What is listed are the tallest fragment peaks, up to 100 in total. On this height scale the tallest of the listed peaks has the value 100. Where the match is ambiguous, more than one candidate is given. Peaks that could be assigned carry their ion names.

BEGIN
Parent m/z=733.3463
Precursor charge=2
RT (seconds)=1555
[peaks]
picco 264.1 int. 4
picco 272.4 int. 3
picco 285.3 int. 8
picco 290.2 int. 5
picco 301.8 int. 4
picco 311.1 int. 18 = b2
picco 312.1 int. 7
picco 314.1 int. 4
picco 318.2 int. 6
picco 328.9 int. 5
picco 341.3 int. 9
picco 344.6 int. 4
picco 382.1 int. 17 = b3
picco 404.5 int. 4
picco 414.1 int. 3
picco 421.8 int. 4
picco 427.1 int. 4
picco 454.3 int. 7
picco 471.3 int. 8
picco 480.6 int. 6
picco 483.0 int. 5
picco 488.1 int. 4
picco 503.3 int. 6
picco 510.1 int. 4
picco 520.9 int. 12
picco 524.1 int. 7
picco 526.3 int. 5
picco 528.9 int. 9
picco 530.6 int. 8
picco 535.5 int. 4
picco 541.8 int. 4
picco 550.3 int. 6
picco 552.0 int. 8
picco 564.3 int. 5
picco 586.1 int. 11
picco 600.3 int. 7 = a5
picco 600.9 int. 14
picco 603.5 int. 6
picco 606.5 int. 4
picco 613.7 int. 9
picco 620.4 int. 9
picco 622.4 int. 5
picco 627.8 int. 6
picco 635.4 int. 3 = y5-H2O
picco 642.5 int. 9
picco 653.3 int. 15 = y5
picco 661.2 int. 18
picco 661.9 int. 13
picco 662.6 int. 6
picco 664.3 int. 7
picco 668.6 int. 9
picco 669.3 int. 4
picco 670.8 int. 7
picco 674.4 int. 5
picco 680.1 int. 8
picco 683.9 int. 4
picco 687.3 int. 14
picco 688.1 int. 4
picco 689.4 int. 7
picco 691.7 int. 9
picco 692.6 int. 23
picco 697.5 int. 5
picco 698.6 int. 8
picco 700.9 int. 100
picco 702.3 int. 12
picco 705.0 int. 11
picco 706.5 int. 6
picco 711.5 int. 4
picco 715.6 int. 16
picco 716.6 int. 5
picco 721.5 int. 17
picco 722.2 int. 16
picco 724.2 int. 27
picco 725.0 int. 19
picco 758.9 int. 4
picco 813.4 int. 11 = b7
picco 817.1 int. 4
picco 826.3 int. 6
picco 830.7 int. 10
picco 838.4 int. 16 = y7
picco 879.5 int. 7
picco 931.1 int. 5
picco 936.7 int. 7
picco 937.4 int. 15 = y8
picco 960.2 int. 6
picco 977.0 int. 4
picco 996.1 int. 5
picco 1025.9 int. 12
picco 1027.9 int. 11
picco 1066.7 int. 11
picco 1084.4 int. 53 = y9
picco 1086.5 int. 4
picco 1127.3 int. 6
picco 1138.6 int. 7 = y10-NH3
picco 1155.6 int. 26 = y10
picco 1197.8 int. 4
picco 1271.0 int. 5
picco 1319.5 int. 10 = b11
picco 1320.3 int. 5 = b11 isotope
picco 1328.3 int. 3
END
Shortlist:
1. M[Oxidation]YAFVNATNYQK 0.99
Monoisotopic mass: 1464.6708 Da
Bond coverage: 6 of 11
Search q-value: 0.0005
Source protein: CvpA family protein (C8U37_10541, A0A2T5IMU3)
Location: 415-426
Taxon: Trichococcus patagoniensis

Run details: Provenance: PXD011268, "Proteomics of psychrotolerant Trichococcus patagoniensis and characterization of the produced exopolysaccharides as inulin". Source species: Trichococcus patagoniensis. Sample details: strain: DSM 18806T; material: cells; treatment: growth at 30 °C; extract: French press lysate, in-gel tryptic digest; fraction: gel slice b. Proteins were proteolysed with trypsin. How were the spectra acquired? On LTQ Orbitrap, using CID. Expect fragment mass errors of up to 0.5 m/z.